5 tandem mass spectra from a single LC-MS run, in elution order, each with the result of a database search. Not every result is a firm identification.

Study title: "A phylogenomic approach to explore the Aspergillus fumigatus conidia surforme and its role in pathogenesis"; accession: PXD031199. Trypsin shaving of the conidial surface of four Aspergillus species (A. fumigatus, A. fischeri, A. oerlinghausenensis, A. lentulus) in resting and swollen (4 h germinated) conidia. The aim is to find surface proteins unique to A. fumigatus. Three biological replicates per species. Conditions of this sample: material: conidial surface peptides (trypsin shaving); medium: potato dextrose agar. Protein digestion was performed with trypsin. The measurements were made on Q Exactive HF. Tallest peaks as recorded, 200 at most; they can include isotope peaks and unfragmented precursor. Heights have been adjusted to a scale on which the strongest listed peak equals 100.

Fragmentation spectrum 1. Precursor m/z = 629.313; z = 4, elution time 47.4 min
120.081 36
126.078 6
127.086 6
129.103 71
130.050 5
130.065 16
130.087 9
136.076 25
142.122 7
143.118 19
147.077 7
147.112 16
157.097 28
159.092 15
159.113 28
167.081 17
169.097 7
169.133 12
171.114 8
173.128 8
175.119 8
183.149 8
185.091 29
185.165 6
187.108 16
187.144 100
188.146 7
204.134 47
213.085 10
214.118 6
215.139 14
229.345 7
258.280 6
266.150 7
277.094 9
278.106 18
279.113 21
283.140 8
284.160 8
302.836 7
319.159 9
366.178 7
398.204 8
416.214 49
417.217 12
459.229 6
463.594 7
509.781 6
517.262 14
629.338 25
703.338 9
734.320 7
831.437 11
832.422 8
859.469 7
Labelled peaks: 187.144 = a2; 129.103 = y1-H2O; 416.214 = y4; 204.134 = y2; 147.112 = y1; 187.108 = y2-NH3; 159.092 = Imm-W; 517.262 = y5; 215.139 = b2; 417.217 = y4 13C; 831.437 = y7; 703.338 = y6; 130.087 = y1-NH3; 319.159 = y3; 284.160 = int PSV; 398.204 = y4-H2O; 266.150 = int PSV-H2O; 188.146 = a2 13C
Call: TIPSVAGDWDRSPDSVKWTPDGK - 0.90
Theoretical neutral mass: 2513.2187 Da
Precursor neutral mass: 2513.223 Da

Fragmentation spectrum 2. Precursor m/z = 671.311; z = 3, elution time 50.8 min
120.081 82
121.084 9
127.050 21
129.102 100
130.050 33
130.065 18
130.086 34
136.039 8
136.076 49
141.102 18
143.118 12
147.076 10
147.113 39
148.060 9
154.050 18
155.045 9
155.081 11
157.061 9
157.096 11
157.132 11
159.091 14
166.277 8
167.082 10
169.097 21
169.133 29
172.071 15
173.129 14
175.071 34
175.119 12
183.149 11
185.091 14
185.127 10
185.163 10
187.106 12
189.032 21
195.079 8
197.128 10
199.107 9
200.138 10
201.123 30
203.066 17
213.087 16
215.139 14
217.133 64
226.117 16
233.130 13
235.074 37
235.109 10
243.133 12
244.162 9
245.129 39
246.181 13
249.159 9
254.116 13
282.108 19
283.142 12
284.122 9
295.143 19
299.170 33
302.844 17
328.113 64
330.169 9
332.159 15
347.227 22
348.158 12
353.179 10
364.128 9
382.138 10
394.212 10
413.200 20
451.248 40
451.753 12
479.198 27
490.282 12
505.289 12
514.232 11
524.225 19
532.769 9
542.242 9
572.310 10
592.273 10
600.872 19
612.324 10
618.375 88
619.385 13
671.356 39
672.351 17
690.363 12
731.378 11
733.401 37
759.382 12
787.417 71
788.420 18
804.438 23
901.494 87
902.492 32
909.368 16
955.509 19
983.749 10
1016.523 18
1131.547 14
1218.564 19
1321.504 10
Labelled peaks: 129.102 = y1-H2O; 618.375 = y5; 901.494 = y8; 120.081 = Imm-F; 787.417 = y7-NH3; 328.113 = int DDP; 451.248 = y8^2; 147.113 = y1; 733.401 = y6; 130.086 = y1-NH3; 175.071 = a2; 902.492 = y8 13C; 479.198 = int PFSM(ox); 804.438 = y7; 1218.564 = y11; 282.108 = b3-H2O; 788.420 = y7-NH3 13C; 1016.523 = y9; 203.066 = b2; 332.159 = y3-NH3; 1131.547 = y10; 348.158 = int SM(ox)I; 505.289 = y4; 451.753 = y8^2 13C; 394.212 = y7-NH3^2; 121.084 = Imm-F 13C; 284.122 = int DPA
Call: DSPFSM(ox)ISDDPADIRAMK - 0.99
Theoretical neutral mass: 2010.9027 Da
From protein: Laccase abr2 (abr2, E9RBR0)
Location: 143-160
Precursor neutral mass: 2010.911 Da

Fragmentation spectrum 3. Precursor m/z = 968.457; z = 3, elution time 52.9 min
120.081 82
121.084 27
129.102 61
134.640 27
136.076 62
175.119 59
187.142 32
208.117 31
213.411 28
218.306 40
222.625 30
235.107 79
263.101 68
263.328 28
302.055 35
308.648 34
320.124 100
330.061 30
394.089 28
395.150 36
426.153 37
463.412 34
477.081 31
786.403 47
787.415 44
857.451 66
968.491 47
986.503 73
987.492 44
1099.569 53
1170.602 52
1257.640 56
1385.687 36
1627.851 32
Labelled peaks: 320.124 = b3; 120.081 = Imm-F; 235.107 = a2; 986.503 = y10; 263.101 = b2; 857.451 = y9; 175.119 = y1; 1257.640 = y13; 1099.569 = y11; 1170.602 = y12; 786.403 = y8; 1385.687 = y14
Call: DFGADNTGQNDAAGAIQSAIEAGASNGPKR - 0.90
Theoretical neutral mass: 2902.3442 Da
Precursor neutral mass: 2902.349 Da

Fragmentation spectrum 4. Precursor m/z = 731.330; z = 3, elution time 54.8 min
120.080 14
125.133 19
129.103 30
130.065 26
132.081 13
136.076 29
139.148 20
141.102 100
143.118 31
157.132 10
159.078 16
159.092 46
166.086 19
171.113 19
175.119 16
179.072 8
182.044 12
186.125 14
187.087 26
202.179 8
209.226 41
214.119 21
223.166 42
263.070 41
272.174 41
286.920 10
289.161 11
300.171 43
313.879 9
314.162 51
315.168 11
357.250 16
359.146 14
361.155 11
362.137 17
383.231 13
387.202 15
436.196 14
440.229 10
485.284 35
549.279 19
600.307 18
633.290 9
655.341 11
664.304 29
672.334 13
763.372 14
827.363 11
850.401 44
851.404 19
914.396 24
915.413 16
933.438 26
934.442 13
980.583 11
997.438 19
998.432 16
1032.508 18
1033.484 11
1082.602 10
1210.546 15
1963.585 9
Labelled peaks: 159.092 = Imm-W; 850.401 = y7-CH4SO; 300.171 = b2; 272.174 = a2; 485.284 = y4-CH4SO; 136.076 = Imm-Y; 664.304 = y5; 914.396 = y7; 997.438 = y8-CH4SO; 549.279 = y4; 851.404 = y7-CH4SO 13C; 600.307 = y5-CH4SO; 175.119 = y1; 998.432 = y8-CH4SO 13C; 1210.546 = y10-CH4SO; 387.202 = b3; 436.196 = y3; 763.372 = y6-CH4SO; 289.161 = y2; 361.155 = int NVM(ox); 827.363 = y6
Call: IWSSVDMVNVM(ox)SYDLM(ox)NR - 0.65; else IWSSVDM(ox)VNVMSYDLM(ox)NR - 0.35
Precursor neutral mass: 2190.968 Da

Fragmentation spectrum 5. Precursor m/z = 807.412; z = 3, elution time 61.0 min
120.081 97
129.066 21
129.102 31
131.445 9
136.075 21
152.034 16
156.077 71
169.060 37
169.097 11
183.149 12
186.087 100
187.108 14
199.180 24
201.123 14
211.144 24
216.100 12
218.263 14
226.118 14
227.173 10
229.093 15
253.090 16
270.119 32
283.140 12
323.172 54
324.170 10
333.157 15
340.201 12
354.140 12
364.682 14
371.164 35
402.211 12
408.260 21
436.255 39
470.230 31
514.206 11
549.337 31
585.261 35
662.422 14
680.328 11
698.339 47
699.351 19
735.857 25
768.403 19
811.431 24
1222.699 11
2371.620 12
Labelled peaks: 186.087 = b3; 585.261 = b7; 371.164 = b5; 470.230 = b6; 129.102 = y1-H2O; 811.431 = y15^2; 129.066 = b2; 354.140 = b5-NH3
Call: GAGANVDDVAM(ox)M(ox)RAVVELVGKGTK - 0.90
Theoretical neutral mass: 2419.2199 Da
Precursor neutral mass: 2419.214 Da